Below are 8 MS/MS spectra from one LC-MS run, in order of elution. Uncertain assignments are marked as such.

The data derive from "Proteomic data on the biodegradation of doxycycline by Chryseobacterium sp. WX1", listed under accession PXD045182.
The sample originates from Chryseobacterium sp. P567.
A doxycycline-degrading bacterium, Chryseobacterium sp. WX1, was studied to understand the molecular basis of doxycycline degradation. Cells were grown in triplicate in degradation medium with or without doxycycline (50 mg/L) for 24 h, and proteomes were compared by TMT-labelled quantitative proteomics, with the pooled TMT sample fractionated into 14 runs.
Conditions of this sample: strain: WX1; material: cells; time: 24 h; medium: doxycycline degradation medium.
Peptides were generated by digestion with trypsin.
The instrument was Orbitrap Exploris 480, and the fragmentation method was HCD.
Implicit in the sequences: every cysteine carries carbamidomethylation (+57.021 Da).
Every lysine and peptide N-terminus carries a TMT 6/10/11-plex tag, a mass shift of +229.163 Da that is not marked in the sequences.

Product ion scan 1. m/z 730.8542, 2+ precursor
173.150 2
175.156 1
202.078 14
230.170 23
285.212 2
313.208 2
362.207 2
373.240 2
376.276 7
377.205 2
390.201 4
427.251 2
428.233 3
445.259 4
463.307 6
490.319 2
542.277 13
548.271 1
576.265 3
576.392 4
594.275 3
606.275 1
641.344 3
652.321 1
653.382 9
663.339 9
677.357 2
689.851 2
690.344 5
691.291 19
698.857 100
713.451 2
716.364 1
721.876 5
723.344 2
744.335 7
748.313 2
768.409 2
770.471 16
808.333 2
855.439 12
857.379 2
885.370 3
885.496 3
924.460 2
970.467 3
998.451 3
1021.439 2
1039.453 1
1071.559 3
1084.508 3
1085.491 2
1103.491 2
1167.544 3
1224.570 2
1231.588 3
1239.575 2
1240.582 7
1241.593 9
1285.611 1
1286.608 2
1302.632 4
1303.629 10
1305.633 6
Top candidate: M(ox)NN(deam)SDYNK
Confidence: 0.85
Chemical formula: C55[13C]8H99N13[15N]2O22S; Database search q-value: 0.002
Fragment ions:
- cleaved tag, 230.170
- y1, 376.276
- b1, 377.205
- b2-CH4SO, 427.251
- y2, 490.319
- b3-CH4SO, 542.277
- b3, 606.275
- y3, 653.382
- parent-CH4SO^2, 698.857
- b5-CH4SO, 744.335
- y4, 768.409
- b5, 808.333
- y5, 855.439
- y6, 970.467
- b7-CH4SO, 1021.439
- y7, 1084.508

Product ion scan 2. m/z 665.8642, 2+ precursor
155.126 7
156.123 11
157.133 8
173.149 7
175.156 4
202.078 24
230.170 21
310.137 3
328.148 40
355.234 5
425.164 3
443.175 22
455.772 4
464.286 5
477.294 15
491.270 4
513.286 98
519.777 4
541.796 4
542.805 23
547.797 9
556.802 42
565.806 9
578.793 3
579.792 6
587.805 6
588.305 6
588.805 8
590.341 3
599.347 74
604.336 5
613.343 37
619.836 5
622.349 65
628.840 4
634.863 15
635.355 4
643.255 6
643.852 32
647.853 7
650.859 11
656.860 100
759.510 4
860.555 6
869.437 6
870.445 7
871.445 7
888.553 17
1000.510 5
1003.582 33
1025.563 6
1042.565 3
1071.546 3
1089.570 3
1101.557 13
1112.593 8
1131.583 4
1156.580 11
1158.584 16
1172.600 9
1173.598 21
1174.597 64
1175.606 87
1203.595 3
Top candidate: TKAEDSLS + a sodium ion in place of a proton (+21.982 Da) (site open)
Confidence: 0.90
Fragment ions:
- cleaved tag, 230.170
- y4-H2O, 425.164
- y4, 443.175
- b5^2, 513.286
- b6-H2O^2, 547.797
- b6^2, 556.802
- b7-H2O^2, 604.336
- b7^2, 613.343
- y6, 643.255
- parent-H2O^2, 656.860
- b3, 759.510
- a4, 860.555
- b4, 888.553
- y7, 1000.510
- b5, 1025.563
- b6, 1112.593

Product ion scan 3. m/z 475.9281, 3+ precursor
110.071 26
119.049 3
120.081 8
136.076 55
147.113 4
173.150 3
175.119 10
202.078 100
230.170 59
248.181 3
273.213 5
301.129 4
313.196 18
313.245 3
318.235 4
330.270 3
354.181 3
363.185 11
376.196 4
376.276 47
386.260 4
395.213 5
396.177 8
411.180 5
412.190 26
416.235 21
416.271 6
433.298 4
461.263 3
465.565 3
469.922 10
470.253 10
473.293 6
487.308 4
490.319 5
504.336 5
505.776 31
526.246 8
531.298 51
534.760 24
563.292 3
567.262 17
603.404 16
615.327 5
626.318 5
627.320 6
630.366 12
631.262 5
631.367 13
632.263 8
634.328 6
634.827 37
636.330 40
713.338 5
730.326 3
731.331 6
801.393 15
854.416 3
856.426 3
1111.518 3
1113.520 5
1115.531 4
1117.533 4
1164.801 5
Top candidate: ADAQADINK with a sodium ion in place of a proton (+21.982 Da) (unlocalised)
Confidence: 0.80
Also possible: ADAQADLNK, carrying a sodium ion in place of a proton (+21.982 Da) at an undetermined site (0.10)
Fragment ions, taking the likeliest candidate:
- cleaved tag, 230.170
- a1, 273.213
- y1, 376.276
- b2, 416.235
- parent-H2O^3, 469.922
- y6^2, 470.253
- y2-NH3, 473.293
- y2, 490.319
- y7^2, 505.776
- y8^2, 563.292
- y3, 603.404
- b4, 615.327

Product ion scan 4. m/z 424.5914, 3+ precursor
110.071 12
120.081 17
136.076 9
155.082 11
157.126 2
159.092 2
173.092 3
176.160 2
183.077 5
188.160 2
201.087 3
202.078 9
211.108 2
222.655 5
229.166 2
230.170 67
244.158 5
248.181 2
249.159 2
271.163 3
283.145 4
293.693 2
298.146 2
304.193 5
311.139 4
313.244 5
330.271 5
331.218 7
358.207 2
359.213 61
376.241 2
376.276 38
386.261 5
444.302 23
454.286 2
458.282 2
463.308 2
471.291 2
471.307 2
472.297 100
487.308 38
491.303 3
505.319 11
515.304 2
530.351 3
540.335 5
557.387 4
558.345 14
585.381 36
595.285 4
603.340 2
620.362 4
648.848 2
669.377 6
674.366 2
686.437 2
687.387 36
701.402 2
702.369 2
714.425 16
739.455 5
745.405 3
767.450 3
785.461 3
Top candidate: EILEAE(-h2o)K
Confidence: 0.90
Chemical formula: C52[13C]8H100N10[15N]2O17; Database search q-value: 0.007
Fragment ions:
- int(AE(-h2o)-CO), 155.082
- int(EA-CO), 173.092
- int(AE(-h2o)), 183.077
- int(EA), 201.087
- cleaved tag, 230.170
- y2^2, 244.158
- y3-NH3^2, 271.163
- a1, 331.218
- b1, 359.213
- y1, 376.276
- a2, 444.302
- b2-H2O, 454.286
- b2, 472.297
- y2, 487.308
- y3-H2O, 540.335
- a3, 557.387
- y3, 558.345
- b3, 585.381
- y4-H2O, 669.377
- y4, 687.387
- b4, 714.425
- b5-H2O, 767.450
- b5, 785.461

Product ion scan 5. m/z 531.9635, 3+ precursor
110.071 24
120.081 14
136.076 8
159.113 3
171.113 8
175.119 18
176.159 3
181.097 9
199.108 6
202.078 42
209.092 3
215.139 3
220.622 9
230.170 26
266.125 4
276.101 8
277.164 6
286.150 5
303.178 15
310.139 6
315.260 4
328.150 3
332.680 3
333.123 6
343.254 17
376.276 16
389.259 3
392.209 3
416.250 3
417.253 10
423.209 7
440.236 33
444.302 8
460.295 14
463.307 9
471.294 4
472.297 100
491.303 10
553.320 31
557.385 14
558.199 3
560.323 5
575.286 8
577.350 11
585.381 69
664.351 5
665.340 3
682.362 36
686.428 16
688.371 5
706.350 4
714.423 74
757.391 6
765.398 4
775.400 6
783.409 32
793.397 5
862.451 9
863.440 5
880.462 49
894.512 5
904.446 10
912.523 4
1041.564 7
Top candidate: LEIEPTELHQR
Confidence: 0.99
Chemical formula: C67[13C]4H117N18[15N]O22; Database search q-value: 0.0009
Fragment ions:
- H immonium, 110.071
- int(PT-CO), 171.113
- y1, 175.119
- int(PT-H2O), 181.097
- int(PT), 199.108
- y3^2, 220.622
- cleaved tag, 230.170
- int(HQ), 266.125
- y4^2, 277.164
- y2-NH3, 286.150
- y2, 303.178
- int(EPT-H2O), 310.139
- a1, 315.260
- int(EPT), 328.150
- y5-H2O^2, 332.680
- b1, 343.254
- y6^2, 392.209
- y3-NH3, 423.209
- y3, 440.236
- a2, 444.302
- b2, 472.297
- y4, 553.320
- a3, 557.385
- b3, 585.381
- y5-H2O, 664.351
- y5-NH3, 665.340
- y5, 682.362
- a4, 686.428
- int(PTELHQ), 706.350
- b4, 714.423
- y6-H2O, 765.398
- y6, 783.409
- y7-H2O, 862.451
- y7-NH3, 863.440
- y7, 880.462
- b6-H2O, 894.512
- b6, 912.523
- b7, 1041.564

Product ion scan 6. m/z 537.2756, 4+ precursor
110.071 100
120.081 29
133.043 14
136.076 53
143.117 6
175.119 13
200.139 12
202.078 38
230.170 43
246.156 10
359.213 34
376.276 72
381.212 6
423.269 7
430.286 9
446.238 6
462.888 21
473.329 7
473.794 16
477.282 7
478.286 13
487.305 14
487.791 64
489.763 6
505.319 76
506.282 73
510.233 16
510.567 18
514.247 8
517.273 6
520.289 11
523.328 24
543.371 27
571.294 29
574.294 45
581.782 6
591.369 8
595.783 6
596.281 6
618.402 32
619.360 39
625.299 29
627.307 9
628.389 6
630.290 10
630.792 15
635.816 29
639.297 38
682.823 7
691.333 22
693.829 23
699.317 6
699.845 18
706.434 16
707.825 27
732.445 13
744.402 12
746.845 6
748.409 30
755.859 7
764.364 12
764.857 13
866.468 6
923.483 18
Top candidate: not identified

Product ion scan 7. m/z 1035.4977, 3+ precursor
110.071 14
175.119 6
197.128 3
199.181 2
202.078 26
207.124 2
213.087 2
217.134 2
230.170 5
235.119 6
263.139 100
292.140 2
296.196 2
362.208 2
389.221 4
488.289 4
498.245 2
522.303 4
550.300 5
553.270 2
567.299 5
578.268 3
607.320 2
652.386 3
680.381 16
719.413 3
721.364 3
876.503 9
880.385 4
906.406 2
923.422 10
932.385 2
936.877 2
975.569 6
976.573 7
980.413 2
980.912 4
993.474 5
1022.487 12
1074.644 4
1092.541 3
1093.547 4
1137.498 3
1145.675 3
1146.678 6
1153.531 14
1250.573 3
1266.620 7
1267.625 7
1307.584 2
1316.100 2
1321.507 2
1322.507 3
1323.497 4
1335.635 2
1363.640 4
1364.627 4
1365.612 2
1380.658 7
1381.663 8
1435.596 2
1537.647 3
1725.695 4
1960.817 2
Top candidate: YSSIPVVVAPHGMTLGGGCEMTMHADR isolated at M+2
Confidence: 0.90
Chemical formula: C129[13C]4H213N36[15N]O40S4
Fragment ions:
- H immonium, 110.071
- y1, 175.119
- cleaved tag, 230.170
- y4, 498.245
- b3, 567.299
- a4, 652.386
- b4, 680.381
- b6, 876.503
- b7, 975.569
- b7 M+1, 976.573
- b8, 1074.644
- b9, 1145.675
- b9 M+1, 1146.678
- y12, 1321.507
- y12 M+1, 1322.507

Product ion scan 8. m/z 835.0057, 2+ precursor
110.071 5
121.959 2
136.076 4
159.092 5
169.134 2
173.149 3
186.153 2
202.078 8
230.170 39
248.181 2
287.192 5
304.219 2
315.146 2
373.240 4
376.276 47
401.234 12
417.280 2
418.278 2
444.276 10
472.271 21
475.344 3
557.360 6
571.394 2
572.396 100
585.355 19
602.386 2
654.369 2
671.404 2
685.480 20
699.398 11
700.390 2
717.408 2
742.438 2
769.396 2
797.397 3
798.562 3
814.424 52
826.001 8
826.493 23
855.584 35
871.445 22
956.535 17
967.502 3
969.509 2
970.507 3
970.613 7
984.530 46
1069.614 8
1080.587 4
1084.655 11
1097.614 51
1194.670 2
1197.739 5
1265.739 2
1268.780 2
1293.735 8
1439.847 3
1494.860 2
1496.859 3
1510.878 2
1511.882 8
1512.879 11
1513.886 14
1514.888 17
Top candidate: GNALNN(deam)GLLPVK
Confidence: 0.99
Chemical formula: C69[13C]8H131N17[15N]2O21; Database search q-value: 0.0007
Fragment ions:
- cleaved tag, 230.170
- b1, 287.192
- a2, 373.240
- y1, 376.276
- b2, 401.234
- a3, 444.276
- b3, 472.271
- y2, 475.344
- a4, 557.360
- y3, 572.396
- b4, 585.355
- a5, 671.404
- y4, 685.480
- b5, 699.398
- b6-NH3, 797.397
- y5, 798.562
- b6, 814.424
- parent-H2O^2, 826.001
- parent-NH3^2, 826.493
- y6, 855.584
- b7, 871.445
- a8, 956.535
- b8-NH3, 967.502
- y7, 970.613
- b8, 984.530
- a9, 1069.614
- b9-NH3, 1080.587
- y8, 1084.655
- b9, 1097.614
- b10, 1194.670
- y9, 1197.739
- a11, 1265.739
- y10, 1268.780
- b11, 1293.735